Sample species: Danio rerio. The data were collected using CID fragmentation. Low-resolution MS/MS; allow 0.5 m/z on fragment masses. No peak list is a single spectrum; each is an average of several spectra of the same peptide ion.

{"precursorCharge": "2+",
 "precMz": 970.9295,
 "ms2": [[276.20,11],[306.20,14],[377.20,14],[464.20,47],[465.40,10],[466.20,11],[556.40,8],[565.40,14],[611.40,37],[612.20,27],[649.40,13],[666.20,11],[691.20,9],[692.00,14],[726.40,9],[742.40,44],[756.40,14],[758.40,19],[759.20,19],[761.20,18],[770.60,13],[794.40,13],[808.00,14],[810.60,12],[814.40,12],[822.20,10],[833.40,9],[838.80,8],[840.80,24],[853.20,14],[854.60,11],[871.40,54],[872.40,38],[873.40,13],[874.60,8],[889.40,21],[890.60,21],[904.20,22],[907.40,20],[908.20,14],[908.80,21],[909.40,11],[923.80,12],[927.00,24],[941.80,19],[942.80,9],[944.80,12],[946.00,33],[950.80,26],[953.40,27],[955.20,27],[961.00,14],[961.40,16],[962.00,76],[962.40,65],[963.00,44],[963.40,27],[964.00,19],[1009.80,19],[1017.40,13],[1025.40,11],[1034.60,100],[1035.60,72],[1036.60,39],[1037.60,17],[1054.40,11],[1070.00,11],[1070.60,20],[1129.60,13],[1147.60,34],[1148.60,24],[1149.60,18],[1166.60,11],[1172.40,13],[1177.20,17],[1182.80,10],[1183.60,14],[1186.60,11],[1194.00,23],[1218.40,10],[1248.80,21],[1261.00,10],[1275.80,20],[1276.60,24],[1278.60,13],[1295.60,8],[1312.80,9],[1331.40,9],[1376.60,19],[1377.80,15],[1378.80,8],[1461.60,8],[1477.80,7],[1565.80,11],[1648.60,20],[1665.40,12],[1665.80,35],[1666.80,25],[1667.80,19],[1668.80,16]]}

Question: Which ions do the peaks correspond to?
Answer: 306.20 (y2 +MR); 377.20 (y3 +A); 464.20 (y4 +S); 611.40 (y5 +F); 742.40 (y6 +M); 871.40 (y7 +E); 1034.60 (y8 +Y); 1147.60 (y9 +I); 1376.60 (y11 +TQ); 1665.80 (y14 +SSD); 833.40 (y14++); 276.20 (b2 +FQ); 666.20 (b6); 794.40 (b7 +Q); 907.40 (b8 +I); 1070.60 (b9 +Y); 1477.80 (b12 +EMF); 1129.60 (y9-H2O); 649.40 (b6-NH3); 889.40 (b8-H2O); 565.40 (b5 or y9-H2O++); 962.00 (precursor-H2O++); 465.40 (y4 isotope); 872.40 (y7 isotope); 1035.60 (y8 isotope); 1148.60 (y9 isotope); 1666.80 (y14 isotope)

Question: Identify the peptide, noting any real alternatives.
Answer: {"FQSSDTQIYEMFSAMR": "very strong, 99%"}

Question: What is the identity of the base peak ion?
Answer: What appears at m/z 1034.60 is y8, namely the last 8 residues (YEMFSAMR), charge 1+.